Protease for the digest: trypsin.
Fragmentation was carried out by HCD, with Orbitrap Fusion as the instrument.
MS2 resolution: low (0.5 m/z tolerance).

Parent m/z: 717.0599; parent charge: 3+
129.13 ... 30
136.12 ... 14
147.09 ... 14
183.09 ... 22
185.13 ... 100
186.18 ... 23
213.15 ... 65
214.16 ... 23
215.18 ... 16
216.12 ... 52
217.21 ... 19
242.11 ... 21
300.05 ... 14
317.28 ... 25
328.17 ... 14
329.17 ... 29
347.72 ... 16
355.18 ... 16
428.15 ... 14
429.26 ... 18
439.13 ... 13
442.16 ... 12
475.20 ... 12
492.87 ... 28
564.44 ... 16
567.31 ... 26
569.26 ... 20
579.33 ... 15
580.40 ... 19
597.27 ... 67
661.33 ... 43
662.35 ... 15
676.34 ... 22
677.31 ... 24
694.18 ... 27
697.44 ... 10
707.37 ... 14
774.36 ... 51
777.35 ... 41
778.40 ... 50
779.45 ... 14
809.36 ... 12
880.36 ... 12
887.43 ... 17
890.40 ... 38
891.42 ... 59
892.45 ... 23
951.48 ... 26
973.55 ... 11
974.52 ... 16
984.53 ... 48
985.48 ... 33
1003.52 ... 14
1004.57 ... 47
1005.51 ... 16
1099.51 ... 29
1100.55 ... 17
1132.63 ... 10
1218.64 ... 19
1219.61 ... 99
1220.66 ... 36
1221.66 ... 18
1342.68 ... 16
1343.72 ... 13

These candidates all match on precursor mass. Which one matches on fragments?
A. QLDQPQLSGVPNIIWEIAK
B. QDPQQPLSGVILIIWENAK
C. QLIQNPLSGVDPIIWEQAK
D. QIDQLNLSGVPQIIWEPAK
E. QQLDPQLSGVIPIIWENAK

C; QLIQNPLSGVDPIIWEQAK.

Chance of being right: 99%
Annotated peaks: 147.09 is y1 +K | 475.20 is y4 +EQA | 661.33 is y5 +W | 774.36 is y6 +I | 887.43 is y7 +I | 984.53 is y8 +P | 492.87 is y8²⁺ | 1099.51 is y9 +D | 1342.68 is y12 +SGV | 777.35 is y14²⁺ +PL | 242.11 is b2 +QL | 355.18 is b3 +I | 597.27 is b5 +QN | 951.48 is b9 | 129.13 is y1-H2O | 328.17 is y3-H2O | 329.17 is y3-NH3 | 579.33 is b5-H2O | 676.34 is b6-H2O | 677.31 is b6-NH3 | 569.26 is a5 | 662.35 is y5 13C | 985.48 is y8 13C | 1100.55 is y9 13C | 1343.72 is y12 13C